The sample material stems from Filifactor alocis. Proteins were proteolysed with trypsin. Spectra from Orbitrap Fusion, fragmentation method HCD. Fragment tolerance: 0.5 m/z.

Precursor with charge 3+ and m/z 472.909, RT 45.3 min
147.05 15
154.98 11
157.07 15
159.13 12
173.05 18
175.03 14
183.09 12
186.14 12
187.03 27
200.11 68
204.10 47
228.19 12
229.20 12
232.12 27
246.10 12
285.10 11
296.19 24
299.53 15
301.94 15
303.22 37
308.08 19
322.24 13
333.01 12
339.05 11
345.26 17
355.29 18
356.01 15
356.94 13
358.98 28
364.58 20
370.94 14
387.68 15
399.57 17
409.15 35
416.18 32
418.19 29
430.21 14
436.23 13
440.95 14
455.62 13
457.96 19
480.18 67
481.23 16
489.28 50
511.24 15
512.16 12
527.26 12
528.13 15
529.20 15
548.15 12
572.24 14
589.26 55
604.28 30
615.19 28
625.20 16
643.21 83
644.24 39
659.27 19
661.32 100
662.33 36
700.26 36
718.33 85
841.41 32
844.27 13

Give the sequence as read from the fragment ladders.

Precursor: m/z 472.909; charge: 3+; neutral mass: 1415.705 Da.

y ions read from the C-terminal end; the starting point is water plus a proton (19.018):
y1 147.05: +128.03 = K/Q
y2 204.10: +57.05 = G
y3 303.22: +99.12 = V
y4 418.19: +114.97 = D
y5 489.28: +71.09 = A
y6 604.28: +115.00 = D
y7 661.32: +57.04 = G
Intact peptide (MH+) less the final y ion: 755.39 = an unread stretch

Take a proton (1.007) as the start and read the b series from the N-terminus:
b2 159.13: +158.12 = tentatively A + S, or G + T, order unknown
b3 296.19: +137.06 = H
b4 409.15: +112.96 = L/I
b5 480.18: +71.03 = A
b6 643.21: +163.03 = Y

From b 643.21, y 661.32 and the neutral mass: 113.19 = L/I

From these steps alone: <158.12>HLAYLGDADVG(K/Q). L = Leu or Ile.

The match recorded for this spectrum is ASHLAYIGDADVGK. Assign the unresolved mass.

158.12 = AS (calculated 158.069)
Whole peptide: calculated 1415.704 Da, measured 1415.705.

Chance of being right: 99%
Assignments: 147.05: y1, 159.13: b2, 186.14: y2-H2O, 204.10: y2, 296.19: b3, 303.22: y3, 322.24: b6++ or y7-H2O++, 387.68: y8++, 409.15: b4, 418.19: y4, 480.18: b5, 481.23: b5 13C, 489.28: y5, 604.28: y6, 643.21: b6, 644.24: b6 13C, 661.32: y7, 662.33: y7 13C